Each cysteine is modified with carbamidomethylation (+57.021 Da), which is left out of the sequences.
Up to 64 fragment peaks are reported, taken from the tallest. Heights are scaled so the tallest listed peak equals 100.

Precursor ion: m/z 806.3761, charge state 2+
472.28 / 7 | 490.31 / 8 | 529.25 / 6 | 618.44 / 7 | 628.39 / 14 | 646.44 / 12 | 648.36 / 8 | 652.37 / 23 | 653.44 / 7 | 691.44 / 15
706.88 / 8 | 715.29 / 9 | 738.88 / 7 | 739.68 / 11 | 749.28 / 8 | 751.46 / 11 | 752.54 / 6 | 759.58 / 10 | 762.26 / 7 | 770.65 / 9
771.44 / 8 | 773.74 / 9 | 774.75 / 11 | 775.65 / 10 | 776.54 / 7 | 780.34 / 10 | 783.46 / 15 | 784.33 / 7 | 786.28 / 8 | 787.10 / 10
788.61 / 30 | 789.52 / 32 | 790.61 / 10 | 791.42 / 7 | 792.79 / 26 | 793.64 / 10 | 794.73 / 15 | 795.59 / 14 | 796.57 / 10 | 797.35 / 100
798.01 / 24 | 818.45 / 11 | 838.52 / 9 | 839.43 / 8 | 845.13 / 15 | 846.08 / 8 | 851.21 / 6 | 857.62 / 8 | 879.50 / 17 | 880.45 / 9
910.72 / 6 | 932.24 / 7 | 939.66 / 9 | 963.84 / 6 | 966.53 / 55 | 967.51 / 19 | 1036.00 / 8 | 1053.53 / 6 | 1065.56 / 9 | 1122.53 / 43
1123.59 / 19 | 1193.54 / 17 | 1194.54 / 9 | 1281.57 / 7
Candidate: PGTYAGVSACAMDIAK
Assignment confidence: fairly confident
Monoisotopic mass: 1610.7433 Da
Bonds covered: 7 of 15
Precursor neutral mass: 1610.738 Da
Order taken from the database: P1-Y4, A9-C10, A11-D13, I14-K16
Interpreted peaks:
* 472.28 = b5-H2O
* 490.31 = b5
* 529.25 = b6-H2O
* 618.44 = a7
* 628.39 = b7-H2O
* 646.44 = b7
* 648.36 = y6
* 797.35 = p-H2O^2
* 879.50 = y8
* 880.45 = y8 M+1
* 966.53 = y9
* 967.51 = y9 M+1
* 1065.56 = y10
* 1122.53 = y11
* 1123.59 = y11 M+1
* 1193.54 = y12
* 1194.54 = y12 M+1
* 1281.57 = b13

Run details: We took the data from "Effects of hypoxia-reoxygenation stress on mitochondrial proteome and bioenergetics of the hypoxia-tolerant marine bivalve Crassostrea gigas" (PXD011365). The sample was obtained from Magallana gigas. Experimental condition: material: gill mitochondria; extract: phosphoprotein-enriched mitochondrial proteins. Protease used: trypsin. Fragments were measured at unit resolution, so match them within 0.5 m/z.